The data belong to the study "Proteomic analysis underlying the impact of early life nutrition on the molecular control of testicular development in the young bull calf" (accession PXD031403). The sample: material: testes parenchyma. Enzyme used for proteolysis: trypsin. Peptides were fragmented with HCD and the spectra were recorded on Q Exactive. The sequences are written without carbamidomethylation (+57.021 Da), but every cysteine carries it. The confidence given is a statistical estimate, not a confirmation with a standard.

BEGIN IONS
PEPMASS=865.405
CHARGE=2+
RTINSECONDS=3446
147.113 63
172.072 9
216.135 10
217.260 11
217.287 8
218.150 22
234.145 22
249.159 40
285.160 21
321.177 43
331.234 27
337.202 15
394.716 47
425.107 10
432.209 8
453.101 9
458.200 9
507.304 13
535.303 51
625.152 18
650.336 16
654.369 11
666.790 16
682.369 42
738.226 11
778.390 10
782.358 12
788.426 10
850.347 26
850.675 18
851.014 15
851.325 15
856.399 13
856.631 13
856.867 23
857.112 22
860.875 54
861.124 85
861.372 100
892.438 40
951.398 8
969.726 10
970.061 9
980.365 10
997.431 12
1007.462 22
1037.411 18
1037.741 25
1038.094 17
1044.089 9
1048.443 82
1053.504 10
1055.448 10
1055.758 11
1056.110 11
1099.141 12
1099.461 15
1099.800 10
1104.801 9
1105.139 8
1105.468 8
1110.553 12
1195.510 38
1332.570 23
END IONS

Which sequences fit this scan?
GNLLHFPSTQDDEEK - 99%

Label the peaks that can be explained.
y1 147.113 | b2 172.072 | a5 507.304 | b5 535.303 | a6 654.369 | y11++ 666.790 | b6 682.369 | prec-H2O++ 856.399 | y8 951.398 | y9 1048.443 | y10 1195.510 | y11 1332.570

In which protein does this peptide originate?
TP53-binding protein 1 (TP53BP1, E1BDS6), residues 1054 to 1068.

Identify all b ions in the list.
b2, b5 and b6.

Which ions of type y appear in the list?
y1, y8, y9, y10 and y11.